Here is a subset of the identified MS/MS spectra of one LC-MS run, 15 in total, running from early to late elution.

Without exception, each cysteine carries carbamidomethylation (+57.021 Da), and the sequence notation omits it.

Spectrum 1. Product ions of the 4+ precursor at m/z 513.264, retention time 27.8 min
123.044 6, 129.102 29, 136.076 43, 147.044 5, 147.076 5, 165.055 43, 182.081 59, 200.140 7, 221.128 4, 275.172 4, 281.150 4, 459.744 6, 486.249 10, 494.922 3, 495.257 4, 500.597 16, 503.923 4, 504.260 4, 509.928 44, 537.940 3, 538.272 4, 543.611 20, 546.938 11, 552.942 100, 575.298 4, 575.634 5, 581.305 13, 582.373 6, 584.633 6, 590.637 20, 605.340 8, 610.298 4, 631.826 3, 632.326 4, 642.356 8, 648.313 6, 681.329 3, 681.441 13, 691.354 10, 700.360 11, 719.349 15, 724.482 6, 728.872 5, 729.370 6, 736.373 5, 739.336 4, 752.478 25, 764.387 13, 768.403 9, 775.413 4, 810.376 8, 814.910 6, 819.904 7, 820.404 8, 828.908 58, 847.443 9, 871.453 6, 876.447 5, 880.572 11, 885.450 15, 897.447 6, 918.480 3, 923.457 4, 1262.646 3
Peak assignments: 136.076 immonium Y | 182.081 y1 | 200.140 internal AK | 221.128 a2 | 281.150 y2 | 459.744 b8^2 | 486.249 b13^3 | 509.928 b14^3 | 552.942 b15^3 | 590.637 b16^3 | 631.826 b11^2 | 632.326 b11^2+i | 648.313 b5 | 691.354 b12-H2O^2 | 700.360 b12^2 | 719.349 b6 | 728.872 b13^2 | 729.370 b13^2+i | 764.387 b14^2 | 819.904 b15-H2O^2 | 820.404 b15-NH3^2 | 828.908 b15^2 | 847.443 b7 | 876.447 b16-H2O^2 | 885.450 b16^2 | 918.480 b8 | 1262.646 b11
Matches: {"TFRENAKAKTDHGAEIVY": "99%"}
Share of listed intensity explained: 60%; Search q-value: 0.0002

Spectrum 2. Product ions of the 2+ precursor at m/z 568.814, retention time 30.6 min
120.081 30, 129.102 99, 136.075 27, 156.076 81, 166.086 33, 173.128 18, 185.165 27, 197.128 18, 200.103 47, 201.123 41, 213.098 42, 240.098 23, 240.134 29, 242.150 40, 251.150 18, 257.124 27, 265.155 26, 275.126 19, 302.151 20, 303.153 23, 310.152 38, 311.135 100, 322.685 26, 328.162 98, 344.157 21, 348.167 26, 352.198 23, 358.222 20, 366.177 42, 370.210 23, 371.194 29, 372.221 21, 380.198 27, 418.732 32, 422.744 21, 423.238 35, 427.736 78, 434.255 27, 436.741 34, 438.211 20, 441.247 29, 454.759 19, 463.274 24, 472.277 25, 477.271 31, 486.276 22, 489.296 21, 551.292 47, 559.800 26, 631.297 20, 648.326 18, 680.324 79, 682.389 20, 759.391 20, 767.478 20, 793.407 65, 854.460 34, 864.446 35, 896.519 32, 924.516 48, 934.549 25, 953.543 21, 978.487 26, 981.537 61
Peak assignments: 120.081 immonium F | 166.086 y1 | 201.123 a2 | 265.155 y2 | 348.167 b3-H2O | 366.177 b3 | 371.194 b6-H2O^2 | 380.198 b6^2 | 427.736 b7-H2O^2 | 436.741 b7^2 | 454.759 y7^2 | 477.271 b8-H2O^2 | 486.276 b8^2 | 631.297 b5 | 759.391 b6 | 854.460 b7-H2O
Matches: {"EVHHQKLVF": "99%"}
Share of listed intensity explained: 23%; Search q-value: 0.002

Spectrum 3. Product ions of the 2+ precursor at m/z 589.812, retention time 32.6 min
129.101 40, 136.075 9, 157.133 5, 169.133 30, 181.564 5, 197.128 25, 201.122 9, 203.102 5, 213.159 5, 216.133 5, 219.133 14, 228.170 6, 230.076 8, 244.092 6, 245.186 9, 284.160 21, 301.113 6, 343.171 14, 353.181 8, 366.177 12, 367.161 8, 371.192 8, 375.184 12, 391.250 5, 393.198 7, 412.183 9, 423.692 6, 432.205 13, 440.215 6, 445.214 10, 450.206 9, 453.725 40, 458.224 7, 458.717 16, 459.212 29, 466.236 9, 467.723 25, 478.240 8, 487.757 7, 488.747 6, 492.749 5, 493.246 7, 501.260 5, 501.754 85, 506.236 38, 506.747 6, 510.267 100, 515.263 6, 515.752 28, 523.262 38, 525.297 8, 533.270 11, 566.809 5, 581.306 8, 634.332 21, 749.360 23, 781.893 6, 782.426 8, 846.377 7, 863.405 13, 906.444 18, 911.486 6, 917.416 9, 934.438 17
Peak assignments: 136.075 immonium Y | 245.186 y2 | 301.113 internal DNA | 343.171 b3 | 366.177 b6-H2O^2 | 375.184 b6^2 | 423.692 b7-NH3^2 | 432.205 b7^2 | 458.717 b8-H2O^2 | 459.212 b8-NH3^2 | 467.723 b8^2 | 478.240 a4 | 506.236 b4 | 515.263 b9-H2O^2 | 515.752 b9-NH3^2 | 634.332 b5 | 749.360 b6 | 846.377 b7-NH3 | 863.405 b7 | 906.444 a8 | 917.416 b8-NH3 | 934.438 b8
Matches: {"RGEYKDNALL": "99%"}
Share of listed intensity explained: 35%; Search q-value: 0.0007

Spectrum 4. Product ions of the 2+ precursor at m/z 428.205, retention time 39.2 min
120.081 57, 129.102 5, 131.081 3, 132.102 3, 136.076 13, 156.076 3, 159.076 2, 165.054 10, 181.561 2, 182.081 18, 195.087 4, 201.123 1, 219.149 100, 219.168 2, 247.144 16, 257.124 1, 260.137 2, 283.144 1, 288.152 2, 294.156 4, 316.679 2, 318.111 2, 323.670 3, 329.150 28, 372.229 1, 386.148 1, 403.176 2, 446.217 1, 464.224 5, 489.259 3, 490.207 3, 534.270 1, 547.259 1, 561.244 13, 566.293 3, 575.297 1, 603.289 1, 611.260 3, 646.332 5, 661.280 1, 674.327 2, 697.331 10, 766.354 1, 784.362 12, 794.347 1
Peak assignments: 131.081 a2 | 136.076 immonium Y | 159.076 b2 | 182.081 y1 | 403.176 internal MRD | 446.217 b4 | 490.207 internal SMRD | 561.244 b5 | 566.293 y4 | 646.332 a6 | 674.327 b6 | 697.331 y5 | 766.354 y6-H2O | 784.362 y6
Matches: {"ASMRDLY": "99%"}
Share of listed intensity explained: 25%; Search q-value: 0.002

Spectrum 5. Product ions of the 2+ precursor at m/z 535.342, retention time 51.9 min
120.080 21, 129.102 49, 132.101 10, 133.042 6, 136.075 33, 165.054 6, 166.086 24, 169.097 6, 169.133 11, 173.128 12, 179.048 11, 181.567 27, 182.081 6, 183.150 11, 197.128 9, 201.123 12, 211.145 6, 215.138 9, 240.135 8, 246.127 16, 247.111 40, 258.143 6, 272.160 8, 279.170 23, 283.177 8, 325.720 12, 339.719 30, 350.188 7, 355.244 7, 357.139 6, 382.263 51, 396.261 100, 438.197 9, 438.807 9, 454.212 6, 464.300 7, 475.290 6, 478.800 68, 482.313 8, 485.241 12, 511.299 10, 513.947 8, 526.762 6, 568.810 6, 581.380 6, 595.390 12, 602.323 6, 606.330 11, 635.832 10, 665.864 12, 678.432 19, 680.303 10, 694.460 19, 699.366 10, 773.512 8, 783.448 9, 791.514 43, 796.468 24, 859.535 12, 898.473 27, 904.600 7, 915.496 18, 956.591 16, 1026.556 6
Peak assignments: 120.080 immonium F | 166.086 y1 | 183.150 a2 | 211.145 b2 | 279.170 y2 | 283.177 internal PGK | 396.261 b4 | 475.290 y4 | 478.800 y9^2 | 595.390 b6 | 773.512 b8-H2O | 791.514 b8 | 859.535 y8 | 904.600 b9 | 956.591 y9
Matches: {"IPGKKAPVLF": "99%"}
Share of listed intensity explained: 35%; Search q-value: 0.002

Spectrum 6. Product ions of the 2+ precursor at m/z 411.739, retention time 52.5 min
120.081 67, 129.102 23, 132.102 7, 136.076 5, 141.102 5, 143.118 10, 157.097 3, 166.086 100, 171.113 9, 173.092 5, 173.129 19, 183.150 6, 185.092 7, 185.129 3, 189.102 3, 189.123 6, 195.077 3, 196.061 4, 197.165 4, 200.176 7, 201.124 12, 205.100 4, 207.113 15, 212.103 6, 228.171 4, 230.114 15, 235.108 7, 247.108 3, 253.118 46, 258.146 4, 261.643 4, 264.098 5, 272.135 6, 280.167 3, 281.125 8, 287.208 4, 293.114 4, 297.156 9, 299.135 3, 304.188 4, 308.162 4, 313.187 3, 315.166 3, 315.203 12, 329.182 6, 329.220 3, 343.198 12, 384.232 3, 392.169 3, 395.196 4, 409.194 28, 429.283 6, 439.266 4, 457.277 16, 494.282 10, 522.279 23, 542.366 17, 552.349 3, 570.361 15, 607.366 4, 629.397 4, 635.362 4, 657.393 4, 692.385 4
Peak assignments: 120.081 immonium F | 143.118 internal GI-CO | 166.086 y1 | 171.113 internal GI | 173.092 internal TA | 173.129 internal VT-CO | 200.176 a2 | 201.124 internal VT | 212.103 internal TAG-H2O | 228.171 b2 | 230.114 internal TAG | 235.108 y2-H2O | 253.118 y2 | 258.146 internal GIS | 329.182 internal VTAG | 329.220 b3 | 343.198 internal TAGI | 429.283 a5 | 439.266 b5-H2O | 457.277 b5 | 542.366 a6 | 552.349 b6-H2O | 570.361 b6 | 629.397 a7 | 657.393 b7
Matches: {"KVTAGISF": "95%"}
Share of listed intensity explained: 61%; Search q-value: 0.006

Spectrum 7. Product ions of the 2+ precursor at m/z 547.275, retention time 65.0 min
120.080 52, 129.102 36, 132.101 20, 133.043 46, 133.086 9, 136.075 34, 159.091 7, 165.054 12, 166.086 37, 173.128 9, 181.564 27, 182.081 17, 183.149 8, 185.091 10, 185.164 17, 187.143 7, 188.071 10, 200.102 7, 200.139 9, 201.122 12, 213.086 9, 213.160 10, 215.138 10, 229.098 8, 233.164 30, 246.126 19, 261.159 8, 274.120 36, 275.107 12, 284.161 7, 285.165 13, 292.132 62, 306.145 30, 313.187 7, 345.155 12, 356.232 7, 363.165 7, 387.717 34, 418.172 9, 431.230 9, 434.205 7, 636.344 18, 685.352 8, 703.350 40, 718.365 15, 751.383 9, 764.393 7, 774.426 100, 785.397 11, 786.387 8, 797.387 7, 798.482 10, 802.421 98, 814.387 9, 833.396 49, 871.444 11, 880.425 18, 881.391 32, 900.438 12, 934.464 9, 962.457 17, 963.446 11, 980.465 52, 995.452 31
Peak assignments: 120.080 immonium F | 132.101 y1 | 133.043 immonium C(cam) | 233.164 a2 | 261.159 b2 | 274.120 y2-H2O | 292.132 y2 | 703.350 b6 | 718.365 y6 | 774.426 a7 | 785.397 b7-NH3 | 802.421 b7 | 833.396 y7 | 962.457 b8 | 963.446 y8-NH3 | 980.465 y8
Matches: {"LFDRNGVCL": "99%"}
Share of listed intensity explained: 49%; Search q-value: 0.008

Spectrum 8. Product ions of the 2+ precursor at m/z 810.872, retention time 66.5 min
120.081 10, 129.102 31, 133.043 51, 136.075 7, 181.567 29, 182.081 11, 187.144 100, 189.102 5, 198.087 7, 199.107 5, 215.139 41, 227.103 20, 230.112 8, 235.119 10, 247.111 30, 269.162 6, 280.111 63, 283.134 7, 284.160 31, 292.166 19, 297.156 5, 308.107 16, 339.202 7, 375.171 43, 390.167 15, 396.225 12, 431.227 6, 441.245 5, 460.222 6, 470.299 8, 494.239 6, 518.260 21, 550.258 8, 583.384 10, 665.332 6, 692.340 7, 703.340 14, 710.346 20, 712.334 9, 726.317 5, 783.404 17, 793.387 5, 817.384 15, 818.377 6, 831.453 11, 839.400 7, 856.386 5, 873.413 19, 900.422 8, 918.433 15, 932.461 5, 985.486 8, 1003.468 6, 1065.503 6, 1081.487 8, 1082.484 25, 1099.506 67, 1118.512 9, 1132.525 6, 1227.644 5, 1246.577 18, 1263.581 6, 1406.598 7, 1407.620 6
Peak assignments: 120.081 immonium F | 133.043 immonium C(cam) | 136.075 immonium Y | 182.081 y1 | 187.144 a2 | 215.139 b2 | 283.134 y2 | 375.171 b3 | 390.167 internal PEY | 518.260 internal PEYK | 550.258 y9^2 | 692.340 y6-H2O | 703.340 internal PEYKGQ | 710.346 y6 | 856.386 y7-NH3 | 873.413 y7 | 1081.487 y9-H2O | 1082.484 y9-NH3 | 1099.506 y9 | 1246.577 y10 | 1406.598 y11
Matches: {"TICFPEYKGQNTY": "99%"}
Share of listed intensity explained: 50%; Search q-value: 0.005

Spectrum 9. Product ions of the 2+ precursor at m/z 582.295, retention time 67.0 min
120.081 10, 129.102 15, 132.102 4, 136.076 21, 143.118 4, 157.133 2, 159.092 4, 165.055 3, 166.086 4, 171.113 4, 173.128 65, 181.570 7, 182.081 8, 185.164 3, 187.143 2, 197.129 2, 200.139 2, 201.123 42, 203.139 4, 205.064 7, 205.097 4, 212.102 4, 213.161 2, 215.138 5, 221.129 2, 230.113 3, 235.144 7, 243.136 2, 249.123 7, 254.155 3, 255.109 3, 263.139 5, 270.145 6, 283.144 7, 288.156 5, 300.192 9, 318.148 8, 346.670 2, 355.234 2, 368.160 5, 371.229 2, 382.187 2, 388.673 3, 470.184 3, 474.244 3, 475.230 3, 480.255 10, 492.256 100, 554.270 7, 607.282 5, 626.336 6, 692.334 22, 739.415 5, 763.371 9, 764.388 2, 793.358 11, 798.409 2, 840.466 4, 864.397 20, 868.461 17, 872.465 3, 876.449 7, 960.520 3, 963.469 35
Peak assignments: 136.076 immonium Y | 143.118 internal VA-CO | 159.092 immonium W | 171.113 internal VA | 173.128 a2 | 182.081 y1 | 201.123 b2 | 300.192 b3 | 371.229 b4 | 388.673 y6-NH3^2 | 474.244 y4-H2O | 475.230 y4-NH3 | 492.256 y4 | 607.282 y5 | 793.358 y6 | 864.397 y7 | 963.469 y8
Matches: {"TVVAWDPRGY": "99%"}
Share of listed intensity explained: 58%; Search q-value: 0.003

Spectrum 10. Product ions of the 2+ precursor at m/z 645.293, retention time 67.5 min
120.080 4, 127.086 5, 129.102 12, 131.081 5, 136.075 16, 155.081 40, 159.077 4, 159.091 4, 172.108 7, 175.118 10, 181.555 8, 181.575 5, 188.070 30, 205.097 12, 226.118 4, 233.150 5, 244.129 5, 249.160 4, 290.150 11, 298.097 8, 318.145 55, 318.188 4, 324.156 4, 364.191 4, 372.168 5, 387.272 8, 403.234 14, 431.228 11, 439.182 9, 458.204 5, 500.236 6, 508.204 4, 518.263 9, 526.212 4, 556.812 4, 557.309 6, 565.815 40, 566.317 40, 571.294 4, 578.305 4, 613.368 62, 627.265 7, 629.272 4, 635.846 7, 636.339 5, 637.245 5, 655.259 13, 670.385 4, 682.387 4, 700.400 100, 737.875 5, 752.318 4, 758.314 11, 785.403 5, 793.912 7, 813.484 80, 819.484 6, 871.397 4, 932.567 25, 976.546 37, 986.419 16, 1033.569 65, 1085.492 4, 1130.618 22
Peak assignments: 136.075 immonium Y | 159.091 immonium W | 205.097 y1 | 372.168 b3 | 629.272 b5 | 758.314 b6 | 871.397 b7 | 986.419 b8 | 1085.492 b9
Matches: {"AYHQEEIDVW": "90%"}
Share of listed intensity explained: 8%; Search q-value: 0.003

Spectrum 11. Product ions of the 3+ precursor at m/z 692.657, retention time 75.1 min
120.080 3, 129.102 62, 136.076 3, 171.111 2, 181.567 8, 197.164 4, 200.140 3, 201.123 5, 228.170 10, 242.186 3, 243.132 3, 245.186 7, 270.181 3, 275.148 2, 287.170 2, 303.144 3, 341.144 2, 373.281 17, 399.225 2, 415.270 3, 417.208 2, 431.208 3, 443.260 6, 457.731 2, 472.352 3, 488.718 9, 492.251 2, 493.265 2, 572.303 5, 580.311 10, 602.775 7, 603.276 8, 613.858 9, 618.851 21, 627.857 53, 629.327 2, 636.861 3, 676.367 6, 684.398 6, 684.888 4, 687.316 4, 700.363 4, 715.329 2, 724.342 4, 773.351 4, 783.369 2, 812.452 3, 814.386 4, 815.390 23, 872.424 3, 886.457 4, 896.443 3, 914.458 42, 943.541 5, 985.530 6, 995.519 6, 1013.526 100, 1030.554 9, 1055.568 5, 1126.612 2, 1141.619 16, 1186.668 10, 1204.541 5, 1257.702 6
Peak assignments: 120.080 immonium F | 136.076 immonium Y | 431.208 b7^2 | 488.718 b8^2 | 602.775 b10^2 | 603.276 b10^2+i | 724.342 b6 | 872.424 y7 | 1204.541 b10
Matches: {"AARDFYHDLDPNEAKQW": "90%"}
Share of listed intensity explained: 8%; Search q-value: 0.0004

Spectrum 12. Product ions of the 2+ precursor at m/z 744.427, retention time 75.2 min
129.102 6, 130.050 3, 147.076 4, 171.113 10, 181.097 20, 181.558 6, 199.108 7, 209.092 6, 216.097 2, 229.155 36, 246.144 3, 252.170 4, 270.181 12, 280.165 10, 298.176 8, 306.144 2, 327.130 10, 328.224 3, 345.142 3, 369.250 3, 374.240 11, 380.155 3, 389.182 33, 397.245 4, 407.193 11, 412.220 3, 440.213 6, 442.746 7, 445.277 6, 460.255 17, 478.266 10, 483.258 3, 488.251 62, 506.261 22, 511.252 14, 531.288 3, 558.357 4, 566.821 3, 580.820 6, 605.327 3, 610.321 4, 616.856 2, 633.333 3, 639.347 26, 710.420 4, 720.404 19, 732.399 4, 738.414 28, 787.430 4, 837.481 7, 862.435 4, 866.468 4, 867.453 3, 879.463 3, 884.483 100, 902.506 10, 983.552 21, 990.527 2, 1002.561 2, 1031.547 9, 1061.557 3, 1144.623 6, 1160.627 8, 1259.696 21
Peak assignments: 229.155 y2 | 328.224 y3 | 531.288 b10^2 | 580.820 b11^2 | 862.435 b8 | 990.527 b9 | 1061.557 b10 | 1160.627 b11 | 1259.696 b12
Matches: {"KELGGFTEKAVVPL": "90%"}
Share of listed intensity explained: 12%; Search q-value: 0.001

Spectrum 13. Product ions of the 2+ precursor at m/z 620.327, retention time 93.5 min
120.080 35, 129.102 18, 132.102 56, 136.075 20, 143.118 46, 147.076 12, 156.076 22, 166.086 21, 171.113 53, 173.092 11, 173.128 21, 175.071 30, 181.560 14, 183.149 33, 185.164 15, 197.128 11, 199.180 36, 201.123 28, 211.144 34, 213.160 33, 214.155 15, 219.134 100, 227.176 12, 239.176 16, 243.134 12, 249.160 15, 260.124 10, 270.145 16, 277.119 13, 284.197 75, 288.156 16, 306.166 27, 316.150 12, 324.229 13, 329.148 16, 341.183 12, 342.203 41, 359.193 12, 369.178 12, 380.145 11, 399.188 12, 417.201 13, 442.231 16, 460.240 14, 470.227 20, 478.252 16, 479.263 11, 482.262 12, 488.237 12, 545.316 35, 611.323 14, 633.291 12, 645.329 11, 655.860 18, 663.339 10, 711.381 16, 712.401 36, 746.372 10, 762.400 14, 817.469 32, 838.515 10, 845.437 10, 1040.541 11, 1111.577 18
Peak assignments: 132.102 y1 | 136.075 immonium Y | 143.118 a2 | 171.113 b2 | 201.123 y2-H2O | 219.134 y2 | 260.124 internal TAS | 284.197 b3 | 288.156 y3-H2O | 306.166 y3 | 316.150 internal SEV | 359.193 y4-H2O | 380.145 internal YSE | 417.201 internal SEVT | 460.240 y5-H2O | 478.252 y5 | 611.323 precursor-H2O^2 | 645.329 b6-H2O | 663.339 b6 | 762.400 b7 | 845.437 b8-H2O
Matches: {"GLLYSEVTASSL": "99%"}
Share of listed intensity explained: 41%; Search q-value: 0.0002

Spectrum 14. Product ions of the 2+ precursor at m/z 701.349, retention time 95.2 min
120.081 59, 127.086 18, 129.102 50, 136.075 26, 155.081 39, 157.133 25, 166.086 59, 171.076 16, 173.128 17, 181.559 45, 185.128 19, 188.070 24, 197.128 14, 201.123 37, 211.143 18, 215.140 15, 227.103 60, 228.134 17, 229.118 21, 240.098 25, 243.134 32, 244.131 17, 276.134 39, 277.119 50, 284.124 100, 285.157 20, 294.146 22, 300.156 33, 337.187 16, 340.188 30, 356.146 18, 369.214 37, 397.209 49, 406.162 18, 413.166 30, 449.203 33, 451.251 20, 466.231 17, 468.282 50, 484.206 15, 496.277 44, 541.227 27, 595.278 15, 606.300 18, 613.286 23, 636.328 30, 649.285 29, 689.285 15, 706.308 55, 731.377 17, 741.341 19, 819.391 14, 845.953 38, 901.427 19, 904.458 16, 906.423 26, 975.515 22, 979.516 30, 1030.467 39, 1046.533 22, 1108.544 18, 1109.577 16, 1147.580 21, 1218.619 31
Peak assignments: 120.081 immonium F | 127.086 a2 | 155.081 b2 | 166.086 y1 | 276.134 y2-H2O | 277.119 y2-NH3 | 284.124 b3 | 294.146 y2 | 340.188 internal PEL | 356.146 internal PEE | 369.214 a4 | 397.209 b4 | 406.162 y3-NH3 | 413.166 internal GPEE | 468.282 a5 | 484.206 internal PEEQ | 496.277 b5 | 649.285 y5 | 689.285 y6-NH3 | 706.308 y6 | 819.391 y7 | 906.423 y8 | 979.516 b10 | 1108.544 b11 | 1218.619 b12-H2O
Matches: {"GPELVSLGPEEQF": "99%"}
Share of listed intensity explained: 48%; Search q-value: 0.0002

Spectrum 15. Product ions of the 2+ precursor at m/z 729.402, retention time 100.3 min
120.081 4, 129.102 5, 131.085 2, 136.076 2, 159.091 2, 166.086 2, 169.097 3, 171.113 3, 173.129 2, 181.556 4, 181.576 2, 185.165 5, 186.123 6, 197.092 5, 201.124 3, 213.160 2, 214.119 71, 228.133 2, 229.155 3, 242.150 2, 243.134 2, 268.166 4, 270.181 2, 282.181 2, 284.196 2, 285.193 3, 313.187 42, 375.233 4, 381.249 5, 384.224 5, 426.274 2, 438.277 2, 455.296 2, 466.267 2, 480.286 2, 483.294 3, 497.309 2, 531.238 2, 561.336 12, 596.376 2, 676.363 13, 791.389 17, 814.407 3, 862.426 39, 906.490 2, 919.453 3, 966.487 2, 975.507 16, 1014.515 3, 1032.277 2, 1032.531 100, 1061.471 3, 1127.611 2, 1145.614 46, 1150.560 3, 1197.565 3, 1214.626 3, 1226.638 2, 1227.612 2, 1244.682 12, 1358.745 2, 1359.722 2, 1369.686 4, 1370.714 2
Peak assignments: 171.113 internal IG | 185.165 internal VI-CO | 186.123 a2 | 197.092 b2-NH3 | 201.124 y2-H2O | 213.160 internal VI | 214.119 b2 | 242.150 internal GLA | 270.181 internal VIG | 284.196 internal IGL | 285.193 a3 | 313.187 b3 | 375.233 y3 | 384.224 internal NVIG | 426.274 b4 | 455.296 a5 | 466.267 b5-NH3 | 483.294 b5 | 561.336 y5 | 596.376 b6 | 676.363 y6 | 791.389 y7 | 862.426 y8 | 966.487 b10-H2O | 975.507 y9 | 1014.515 y10-H2O | 1032.531 y10 | 1127.611 y11-H2O | 1145.614 y11 | 1244.682 y12
Matches: {"VNVIGLADDSVRSL": "99%"}
Share of listed intensity explained: 83%; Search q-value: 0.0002

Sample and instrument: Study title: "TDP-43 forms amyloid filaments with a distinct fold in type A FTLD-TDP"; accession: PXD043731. Sample from Homo sapiens. Proteins were cut into peptides with chymotrypsin. Instrument = Orbitrap Eclipse; fragmentation = HCD.